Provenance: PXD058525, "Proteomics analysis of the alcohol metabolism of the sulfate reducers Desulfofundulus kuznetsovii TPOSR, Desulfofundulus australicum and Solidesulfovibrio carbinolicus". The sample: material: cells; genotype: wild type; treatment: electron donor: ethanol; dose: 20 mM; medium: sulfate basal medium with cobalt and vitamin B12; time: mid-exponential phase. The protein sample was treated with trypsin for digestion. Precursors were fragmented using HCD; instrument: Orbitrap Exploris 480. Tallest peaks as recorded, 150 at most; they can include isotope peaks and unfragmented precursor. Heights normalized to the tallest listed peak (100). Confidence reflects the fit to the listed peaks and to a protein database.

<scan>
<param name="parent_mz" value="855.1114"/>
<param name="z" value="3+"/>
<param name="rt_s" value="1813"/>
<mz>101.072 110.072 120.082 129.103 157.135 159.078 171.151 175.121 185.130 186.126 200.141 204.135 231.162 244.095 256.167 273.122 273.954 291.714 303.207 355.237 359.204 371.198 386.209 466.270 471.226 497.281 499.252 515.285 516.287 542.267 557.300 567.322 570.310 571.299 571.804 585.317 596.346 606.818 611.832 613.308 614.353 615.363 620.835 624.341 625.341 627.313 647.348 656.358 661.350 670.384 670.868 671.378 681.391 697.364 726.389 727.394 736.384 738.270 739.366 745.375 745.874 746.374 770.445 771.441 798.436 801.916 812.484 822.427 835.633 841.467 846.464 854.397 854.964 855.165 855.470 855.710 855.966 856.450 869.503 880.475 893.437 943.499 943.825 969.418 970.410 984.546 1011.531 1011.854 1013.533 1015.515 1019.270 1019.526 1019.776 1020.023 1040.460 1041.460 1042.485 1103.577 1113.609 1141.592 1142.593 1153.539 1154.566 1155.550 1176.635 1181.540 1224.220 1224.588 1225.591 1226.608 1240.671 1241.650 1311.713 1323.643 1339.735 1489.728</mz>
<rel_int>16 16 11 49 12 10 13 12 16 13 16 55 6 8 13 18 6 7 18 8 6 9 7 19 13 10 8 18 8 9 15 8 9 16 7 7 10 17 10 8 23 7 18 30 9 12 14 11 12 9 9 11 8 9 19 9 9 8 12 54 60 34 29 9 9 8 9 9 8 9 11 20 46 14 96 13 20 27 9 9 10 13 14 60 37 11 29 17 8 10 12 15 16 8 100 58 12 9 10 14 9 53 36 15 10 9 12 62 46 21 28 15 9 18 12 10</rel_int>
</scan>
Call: GKETVVGVVDGAQVALADDDGTYVGK
Chance of being right: 90%
Close rivals: none in contention
Modifications: none
Precursor error: +12.1 ppm
Intensity explained: 44%
From protein: TIGR03067 domain-containing protein (C3Y92_08915, A0A4P6I0R5)
Order taken from the database: G1-K2, E3-V5, G11-Q13, G25-K26
Peaks accounted for: 204.14 y2; 303.21 y3; 466.27 y4; 567.32 y5; 624.34 y6; 739.37 y7; 969.42 y9; 1040.46 y10; 1153.54 y11; 1224.59 y12; 1323.64 y13; 186.13 b2; 515.29 b5; 614.35 b6; 671.38 b7; 770.45 b8; 869.50 b9; 984.55 b10; 1240.67 b13; 620.84 b13++; 1339.74 b14; 129.10 y1-H2O; 497.28 b5-H2O; 596.35 b6-H2O; 611.83 b13-H2O++; 697.36 b15-NH3++; 846.46 b18-H2O++; 157.14 int. AL-CO; 159.08 int. GT; 185.13 int. AL; 244.10 int. DGA; 256.17 int. VVG; 355.24 int. VVGV; 371.20 int. GVVD; 101.07 Imm-Q; 516.29 b5 isotope; 625.34 y6 isotope; 1041.46 y10 isotope; 1225.59 y12 isotope